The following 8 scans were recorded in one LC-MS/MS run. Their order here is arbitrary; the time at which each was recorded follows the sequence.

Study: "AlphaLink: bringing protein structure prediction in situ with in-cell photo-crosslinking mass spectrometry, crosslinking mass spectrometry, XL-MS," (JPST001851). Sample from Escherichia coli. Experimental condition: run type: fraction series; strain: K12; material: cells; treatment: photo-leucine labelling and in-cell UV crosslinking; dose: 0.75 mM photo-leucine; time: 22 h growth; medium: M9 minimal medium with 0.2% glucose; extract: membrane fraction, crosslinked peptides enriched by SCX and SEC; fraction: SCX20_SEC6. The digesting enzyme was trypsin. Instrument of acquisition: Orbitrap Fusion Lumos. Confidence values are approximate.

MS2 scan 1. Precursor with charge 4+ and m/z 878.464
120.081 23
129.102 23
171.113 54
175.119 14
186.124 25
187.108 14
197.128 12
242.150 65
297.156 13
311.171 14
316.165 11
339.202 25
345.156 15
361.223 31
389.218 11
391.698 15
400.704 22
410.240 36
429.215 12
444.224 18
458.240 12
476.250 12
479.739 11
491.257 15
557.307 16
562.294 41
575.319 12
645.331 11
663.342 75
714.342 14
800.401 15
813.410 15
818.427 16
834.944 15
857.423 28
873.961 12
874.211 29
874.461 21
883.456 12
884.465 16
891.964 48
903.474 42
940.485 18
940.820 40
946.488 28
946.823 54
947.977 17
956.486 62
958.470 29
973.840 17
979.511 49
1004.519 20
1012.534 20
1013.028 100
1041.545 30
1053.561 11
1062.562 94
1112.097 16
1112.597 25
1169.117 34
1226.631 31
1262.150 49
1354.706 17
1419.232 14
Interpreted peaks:
| m/z | ion |
|---|---|
| 175.12 | y1 |
| 491.26 | y4 |
| 562.29 | y5 |
| 663.34 | y6 |
| 800.40 | y7 |
| 400.70 | y7(2+) |
| 857.42 | y8 |
| 429.22 | y8(2+) |
| 958.47 | y9 |
| 479.74 | y9(2+) |
| 834.94 | y16(2+) |
| 891.96 | y17(2+) |
| 956.49 | y18(2+) |
| 1013.03 | y19(2+) |
| 1062.56 | y20(2+) |
| 1112.10 | y21(2+) |
| 1169.12 | y22(2+) |
| 1226.63 | y23(2+) |
| 1262.15 | y24(2+) |
| 884.47 | y25(3+) |
| 1354.71 | y26(2+) |
| 903.47 | y26(3+) |
| 1419.23 | y27(2+) |
| 946.49 | y27(3+) |
| 979.51 | y28(3+) |
| 1012.53 | y29(3+) |
| 1041.55 | y30(3+) |
| 171.11 | b2 |
| 242.15 | b3 |
| 389.22 | b4 |
| 476.25 | b5 |
| 575.32 | b6 |
| 645.33 | y6-H2O |
| 391.70 | y7-H2O(2+) |
| 883.46 | y17-NH3(2+) |
| 947.98 | y18-NH3(2+) |
| 1004.52 | y19-NH3(2+) |
| 458.24 | b5-H2O |
| 557.31 | b6-H2O |
| 361.22 | a4 |
| 873.96 | precursor-H2O(4+) |
| 874.21 | precursor-NH3(4+) |
| 186.12 | internal-GK |
| 187.11 | internal-SV |
| 120.08 | Imm-F |
| 874.46 | precursor-NH3(4+) iso1 |
| 946.82 | y27(3+) iso1 |
| 1112.60 | y21(2+) iso1 |
First choice: LGAFSVVEGKADNVVLENGGRLDVLTGHTATNTR (near certain, 99%)
RT (min): 39.7

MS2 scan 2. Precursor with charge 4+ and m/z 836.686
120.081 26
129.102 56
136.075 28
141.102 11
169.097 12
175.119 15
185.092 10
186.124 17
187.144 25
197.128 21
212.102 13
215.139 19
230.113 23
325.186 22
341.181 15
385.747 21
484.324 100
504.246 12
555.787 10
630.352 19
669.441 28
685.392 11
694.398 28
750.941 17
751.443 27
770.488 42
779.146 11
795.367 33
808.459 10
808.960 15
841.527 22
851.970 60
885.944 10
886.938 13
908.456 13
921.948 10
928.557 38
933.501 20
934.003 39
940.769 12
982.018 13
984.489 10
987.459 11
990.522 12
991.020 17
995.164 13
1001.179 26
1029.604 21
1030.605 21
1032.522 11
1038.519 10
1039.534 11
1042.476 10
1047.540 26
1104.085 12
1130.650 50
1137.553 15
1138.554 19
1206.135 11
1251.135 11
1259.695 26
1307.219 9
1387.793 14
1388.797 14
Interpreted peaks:
| m/z | ion |
|---|---|
| 175.12 | y1 |
| 484.32 | y4 |
| 669.44 | y6 |
| 770.49 | y7 |
| 385.75 | y7(2+) |
| 841.53 | y8 |
| 928.56 | y9 |
| 1029.60 | y10 |
| 1130.65 | y11 |
| 1259.70 | y12 |
| 630.35 | y12(2+) |
| 1387.79 | y13 |
| 694.40 | y13(2+) |
| 750.94 | y14(2+) |
| 808.46 | y15(2+) |
| 851.97 | y16(2+) |
| 933.50 | y17(2+) |
| 990.52 | y18(2+) |
| 1047.54 | y19(2+) |
| 1104.09 | y20(2+) |
| 1206.14 | y22(2+) |
| 1001.18 | y27(3+) |
| 215.14 | b2 |
| 1137.55 | b10 |
| 685.39 | y13-H2O(2+) |
| 982.02 | y18-NH3(2+) |
| 197.13 | b2-H2O |
| 325.19 | b3-H2O |
| 187.14 | a2 |
| 186.12 | internal-GK |
| 212.10 | internal-TQ-H2O |
| 230.11 | internal-TQ |
| 341.18 | internal-PDK |
| 504.25 | internal-PDKY |
| 120.08 | Imm-F |
| 136.08 | Imm-Y |
| 751.44 | y14(2+) iso1 |
| 808.96 | y15(2+) iso1 |
| 934.00 | y17(2+) iso1 |
| 991.02 | y18(2+) iso1 |
| 1030.61 | y10 iso1 |
| 1138.55 | b10 iso1 |
| 1388.80 | y13 iso1 |
First choice: ITQPDKYSGFLNNYSDLKETTSATGKPVLR (near certain, 99%)
RT (min): 28.8

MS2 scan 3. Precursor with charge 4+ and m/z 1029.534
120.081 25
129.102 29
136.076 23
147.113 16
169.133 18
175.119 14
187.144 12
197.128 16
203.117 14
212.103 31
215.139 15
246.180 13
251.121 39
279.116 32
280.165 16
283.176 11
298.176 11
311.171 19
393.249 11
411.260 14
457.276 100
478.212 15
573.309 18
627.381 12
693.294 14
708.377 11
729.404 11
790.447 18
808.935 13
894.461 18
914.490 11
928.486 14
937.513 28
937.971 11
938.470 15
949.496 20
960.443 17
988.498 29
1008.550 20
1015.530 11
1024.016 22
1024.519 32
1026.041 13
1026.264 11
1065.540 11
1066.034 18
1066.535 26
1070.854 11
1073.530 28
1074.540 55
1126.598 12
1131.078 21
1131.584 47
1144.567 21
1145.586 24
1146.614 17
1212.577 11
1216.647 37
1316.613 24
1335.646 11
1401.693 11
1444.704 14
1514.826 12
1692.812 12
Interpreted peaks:
| m/z | ion |
|---|---|
| 147.11 | y1 |
| 246.18 | y2 |
| 457.28 | y4 |
| 627.38 | y6 |
| 790.45 | y7 |
| 937.51 | y8 |
| 1008.55 | y9 |
| 573.31 | y10(2+) |
| 1216.65 | y11 |
| 729.40 | y14(2+) |
| 894.46 | y18(2+) |
| 937.97 | y19(2+) |
| 988.50 | y20(2+) |
| 1024.02 | y21(2+) |
| 1074.54 | y22(2+) |
| 1131.08 | y23(2+) |
| 279.12 | b2 |
| 478.21 | b4 |
| 960.44 | b8 |
| 1073.53 | b9 |
| 1144.57 | b10 |
| 1316.61 | b12 |
| 1444.70 | b13 |
| 129.10 | y1-H2O |
| 1065.54 | y22-H2O(2+) |
| 1066.03 | y22-NH3(2+) |
| 1026.04 | b19-H2O(2+) |
| 251.12 | a2 |
| 169.13 | internal-PV-CO |
| 187.14 | internal-LT-CO |
| 197.13 | internal-PV |
| 212.10 | internal-PN |
| 215.14 | internal-LT |
| 280.17 | internal-PVT-H2O |
| 298.18 | internal-PVT |
| 311.17 | internal-PNV |
| 411.26 | internal-PVTI |
| 120.08 | Imm-F |
| 136.08 | Imm-Y |
| 938.47 | y19(2+) iso1 |
| 1024.52 | y21(2+) iso1 |
| 1066.54 | y22-NH3(2+) iso1 |
| 1131.58 | y23(2+) iso1 |
First choice: FMAQMLTHIAGDKPVTILTATSGDTGAAVAHAFYGLPNVK (near certain, 99%)
RT (min): 60.5

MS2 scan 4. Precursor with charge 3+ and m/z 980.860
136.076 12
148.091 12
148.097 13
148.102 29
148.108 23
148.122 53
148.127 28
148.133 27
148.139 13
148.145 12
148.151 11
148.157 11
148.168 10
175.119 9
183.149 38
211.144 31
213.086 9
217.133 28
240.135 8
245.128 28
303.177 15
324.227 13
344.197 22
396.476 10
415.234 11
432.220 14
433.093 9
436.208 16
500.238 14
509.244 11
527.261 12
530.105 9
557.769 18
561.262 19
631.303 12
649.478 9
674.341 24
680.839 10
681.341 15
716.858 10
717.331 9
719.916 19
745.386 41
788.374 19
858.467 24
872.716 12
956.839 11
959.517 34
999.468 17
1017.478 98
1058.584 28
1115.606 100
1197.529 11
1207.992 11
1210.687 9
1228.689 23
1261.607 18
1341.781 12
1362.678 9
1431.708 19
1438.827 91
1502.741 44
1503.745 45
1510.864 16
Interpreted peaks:
| m/z | ion |
|---|---|
| 175.12 | y1 |
| 303.18 | y2 |
| 432.22 | y3 |
| 561.26 | y4 |
| 745.39 | y6 |
| 858.47 | y7 |
| 959.52 | y8 |
| 1058.58 | y9 |
| 1115.61 | y10 |
| 1228.69 | y11 |
| 1341.78 | y12 |
| 1438.83 | y13 |
| 719.92 | y13(2+) |
| 527.26 | b4 |
| 788.37 | b6 |
| 1017.48 | b8 |
| 509.24 | b8(2+) |
| 557.77 | b9(2+) |
| 1261.61 | b10 |
| 631.30 | b10(2+) |
| 680.84 | b11(2+) |
| 1431.71 | b12 |
| 1502.74 | b13 |
| 1210.69 | y11-H2O |
| 436.21 | b7-H2O(2+) |
| 999.47 | b8-H2O |
| 500.24 | b8-H2O(2+) |
| 183.15 | internal-PI-CO |
| 211.14 | internal-PI |
| 217.13 | internal-PF-CO |
| 240.14 | internal-AAP |
| 245.13 | internal-PF |
| 324.23 | internal-PIL |
| 344.20 | internal-PFV |
| 415.23 | internal-PFVA |
| 681.34 | b11(2+) iso1 |
| 1503.75 | b13 iso1 |
First choice: HLEFFNTQPFVAAPILGVTLALEEQR (near certain, 99%)
RT (min): 83.4

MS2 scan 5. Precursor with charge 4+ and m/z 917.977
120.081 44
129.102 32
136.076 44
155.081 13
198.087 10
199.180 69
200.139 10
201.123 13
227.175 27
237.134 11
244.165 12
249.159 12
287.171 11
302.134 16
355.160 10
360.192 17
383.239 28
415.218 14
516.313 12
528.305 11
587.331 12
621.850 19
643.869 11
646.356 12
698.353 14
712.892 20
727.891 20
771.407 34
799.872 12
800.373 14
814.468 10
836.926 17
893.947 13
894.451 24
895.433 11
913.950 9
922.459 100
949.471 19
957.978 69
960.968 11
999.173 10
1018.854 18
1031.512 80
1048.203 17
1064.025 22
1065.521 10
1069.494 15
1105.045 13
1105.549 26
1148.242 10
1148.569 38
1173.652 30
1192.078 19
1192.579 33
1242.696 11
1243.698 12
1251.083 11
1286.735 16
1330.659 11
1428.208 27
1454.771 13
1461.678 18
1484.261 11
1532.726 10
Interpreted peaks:
| m/z | ion |
|---|---|
| 383.24 | y3 |
| 1242.70 | y10 |
| 621.85 | y10(2+) |
| 1454.77 | y12 |
| 727.89 | y12(2+) |
| 771.41 | y13(2+) |
| 836.93 | y14(2+) |
| 893.95 | y15(2+) |
| 922.46 | y16(2+) |
| 957.98 | y17(2+) |
| 1031.51 | y18(2+) |
| 1105.05 | y19(2+) |
| 1148.57 | y20(2+) |
| 1192.08 | y21(2+) |
| 1428.21 | y25(2+) |
| 1018.85 | y27(3+) |
| 1148.24 | y31(3+) |
| 227.18 | b2 |
| 528.31 | b5 |
| 814.47 | b8 |
| 1173.65 | b11 |
| 587.33 | b11(2+) |
| 1286.74 | b12 |
| 643.87 | b12(2+) |
| 129.10 | y1-H2O |
| 913.95 | y16-NH3(2+) |
| 949.47 | y17-NH3(2+) |
| 199.18 | a2 |
| 200.14 | internal-AK |
| 201.12 | internal-IS |
| 237.13 | internal-HV |
| 287.17 | internal-SAK |
| 302.13 | internal-SDV |
| 360.19 | internal-PVY |
| 415.22 | internal-ISDV |
| 120.08 | Imm-F |
| 136.08 | Imm-Y |
| 894.45 | y15(2+) iso1 |
| 1105.55 | y19(2+) iso1 |
| 1192.58 | y21(2+) iso1 |
| 1243.70 | y10 iso1 |
First choice: LISDVSAKPVYISSFFAGNMSPDGYRQLLEHVK (near certain, 99%)
RT (min): 57.2

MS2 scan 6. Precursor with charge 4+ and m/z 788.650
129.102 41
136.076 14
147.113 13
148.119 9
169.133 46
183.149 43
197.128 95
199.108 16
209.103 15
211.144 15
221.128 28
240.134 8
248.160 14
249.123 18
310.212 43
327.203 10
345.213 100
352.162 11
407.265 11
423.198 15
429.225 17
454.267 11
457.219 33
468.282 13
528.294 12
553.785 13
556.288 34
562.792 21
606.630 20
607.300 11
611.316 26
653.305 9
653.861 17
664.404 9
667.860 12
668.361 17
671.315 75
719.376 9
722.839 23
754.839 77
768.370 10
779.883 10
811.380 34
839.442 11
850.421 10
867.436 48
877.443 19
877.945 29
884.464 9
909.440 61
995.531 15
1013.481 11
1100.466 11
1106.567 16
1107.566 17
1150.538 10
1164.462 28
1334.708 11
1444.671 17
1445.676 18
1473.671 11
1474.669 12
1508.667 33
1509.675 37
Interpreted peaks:
| m/z | ion |
|---|---|
| 147.11 | y1 |
| 248.16 | y2 |
| 345.21 | y3 |
| 719.38 | y7 |
| 850.42 | y8 |
| 1013.48 | y9 |
| 1150.54 | y10 |
| 1508.67 | y13 |
| 754.84 | y13(2+) |
| 811.38 | y14(2+) |
| 909.44 | y16(2+) |
| 606.63 | y16(3+) |
| 249.12 | b2 |
| 457.22 | b4 |
| 556.29 | b5 |
| 671.32 | b6 |
| 768.37 | b7 |
| 867.44 | b8 |
| 995.53 | b9 |
| 562.79 | b10(2+) |
| 611.32 | b11(2+) |
| 1334.71 | b12 |
| 667.86 | b12(2+) |
| 129.10 | y1-H2O |
| 327.20 | y3-H2O |
| 1444.67 | y13-CH4SO |
| 722.84 | y13-CH4SO(2+) |
| 877.44 | y16-CH4SO(2+) |
| 653.31 | b6-H2O |
| 1106.57 | b10-H2O |
| 553.79 | b10-H2O(2+) |
| 221.13 | a2 |
| 429.23 | a4 |
| 528.29 | a5 |
| 839.44 | a8 |
| 169.13 | internal-PV-CO |
| 183.15 | internal-PI-CO |
| 197.13 | internal-PV |
| 199.11 | internal-PT |
| 209.10 | internal-AH |
| 211.14 | internal-PI |
| 310.21 | internal-IPV |
| 352.16 | internal-HVD |
| 407.27 | internal-PIPV |
| 423.20 | internal-AHVD |
| 454.27 | internal-PVKE |
| 468.28 | internal-KEPI |
| 664.40 | internal-PVKEPI |
| 136.08 | Imm-Y |
| 668.36 | b12(2+) iso1 |
| 877.95 | y16-CH4SO(2+) iso1 |
| 1107.57 | b10-H2O iso1 |
| 1445.68 | y13-CH4SO iso1 |
| 1509.68 | y13 iso1 |
First choice: TFAHVDPVKEPIPVIPTC(cam)HYMM(ox)GGIPTK (very likely, 95%)
RT (min): 33.2

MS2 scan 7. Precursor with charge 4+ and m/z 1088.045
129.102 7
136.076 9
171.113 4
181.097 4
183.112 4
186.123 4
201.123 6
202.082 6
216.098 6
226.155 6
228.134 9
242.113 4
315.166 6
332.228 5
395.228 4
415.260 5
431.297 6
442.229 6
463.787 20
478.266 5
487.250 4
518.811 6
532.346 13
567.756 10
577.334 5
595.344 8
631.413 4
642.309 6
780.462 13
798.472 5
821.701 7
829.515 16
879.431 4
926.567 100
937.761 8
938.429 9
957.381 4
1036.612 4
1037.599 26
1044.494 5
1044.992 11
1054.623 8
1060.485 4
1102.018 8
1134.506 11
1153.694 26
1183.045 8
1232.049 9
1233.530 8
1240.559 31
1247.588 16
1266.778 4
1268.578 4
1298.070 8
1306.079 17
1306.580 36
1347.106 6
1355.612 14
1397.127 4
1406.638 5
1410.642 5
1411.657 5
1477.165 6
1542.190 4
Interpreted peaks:
| m/z | ion |
|---|---|
| 332.23 | y3 |
| 431.30 | y4 |
| 532.35 | y5 |
| 631.41 | y6 |
| 829.52 | y8 |
| 415.26 | y8(2+) |
| 926.57 | y9 |
| 463.79 | y9(2+) |
| 1054.62 | y10 |
| 1153.69 | y11 |
| 1266.78 | y12 |
| 226.16 | b2 |
| 442.23 | b4 |
| 642.31 | b6 |
| 1134.51 | b11 |
| 567.76 | b11(2+) |
| 1247.59 | b12 |
| 1410.64 | b13 |
| 1044.49 | b19(2+) |
| 1183.05 | b21(2+) |
| 1240.56 | b22(2+) |
| 1306.08 | b23(2+) |
| 1355.61 | b24(2+) |
| 937.76 | b25(3+) |
| 1542.19 | b28(2+) |
| 129.10 | y1-H2O |
| 1036.61 | y10-H2O |
| 1037.60 | y10-NH3 |
| 518.81 | y10-H2O(2+) |
| 1232.05 | b22-NH3(2+) |
| 1347.11 | b24-NH3(2+) |
| 1397.13 | b25-H2O(2+) |
| 183.11 | internal-VT-H2O |
| 186.12 | internal-GK |
| 201.12 | internal-VT |
| 202.08 | internal-SN |
| 228.13 | internal-NI |
| 315.17 | internal-SNI |
| 395.23 | internal-PPTV |
| 595.34 | internal-PPTVTV |
| 136.08 | Imm-Y |
| 1044.99 | b19(2+) iso1 |
| 1306.58 | b23(2+) iso1 |
| 1411.66 | b13 iso1 |
First choice: KPTDAESYGNAIYIANHQNNYDMVTASNIVQPPTVTVGKK (near certain, 99%)
RT (min): 37.0

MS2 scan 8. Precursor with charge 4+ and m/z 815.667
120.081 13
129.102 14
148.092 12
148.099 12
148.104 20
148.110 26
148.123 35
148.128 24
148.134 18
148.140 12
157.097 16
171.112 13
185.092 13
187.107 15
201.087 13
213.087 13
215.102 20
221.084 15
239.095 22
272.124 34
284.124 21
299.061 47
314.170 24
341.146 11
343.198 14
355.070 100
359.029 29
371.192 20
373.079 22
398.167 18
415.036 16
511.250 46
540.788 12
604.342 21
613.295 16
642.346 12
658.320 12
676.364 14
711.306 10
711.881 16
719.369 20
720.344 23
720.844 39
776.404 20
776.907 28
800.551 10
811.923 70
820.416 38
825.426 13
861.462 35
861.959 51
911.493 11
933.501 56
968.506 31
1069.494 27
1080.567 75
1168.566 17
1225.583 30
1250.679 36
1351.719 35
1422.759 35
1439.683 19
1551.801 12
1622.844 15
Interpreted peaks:
| m/z | ion |
|---|---|
| 604.34 | y5 |
| 719.37 | y6 |
| 820.42 | y7 |
| 933.50 | y8 |
| 1080.57 | y9 |
| 540.79 | y9(2+) |
| 1250.68 | y11 |
| 1351.72 | y12 |
| 676.36 | y12(2+) |
| 1422.76 | y13 |
| 711.88 | y13(2+) |
| 1551.80 | y14 |
| 776.40 | y14(2+) |
| 1622.84 | y15 |
| 811.92 | y15(2+) |
| 861.46 | y16(2+) |
| 968.51 | y18(2+) |
| 213.09 | b2 |
| 284.12 | b3 |
| 398.17 | b4 |
| 511.25 | b5 |
| 825.43 | b7 |
| 1069.49 | b9 |
| 1168.57 | b10 |
| 1225.58 | b11 |
| 613.30 | b11(2+) |
| 1439.68 | b13 |
| 720.34 | b13(2+) |
| 129.10 | y1-H2O |
| 185.09 | a2 |
| 157.10 | internal-VG |
| 171.11 | internal-VA |
| 187.11 | internal-VD-CO |
| 201.09 | internal-AE |
| 215.10 | internal-VD |
| 272.12 | internal-GVD |
| 314.17 | internal-VDV |
| 343.20 | internal-ATGL |
| 371.19 | internal-VGVD |
| 120.08 | Imm-F |
| 720.84 | b13(2+) iso1 |
| 776.91 | y14(2+) iso1 |
| 861.96 | y16(2+) iso1 |
First choice: DPANLKWDEVGVDVVAEATGLFLTDETARK (near certain, 98%)
RT (min): 84.4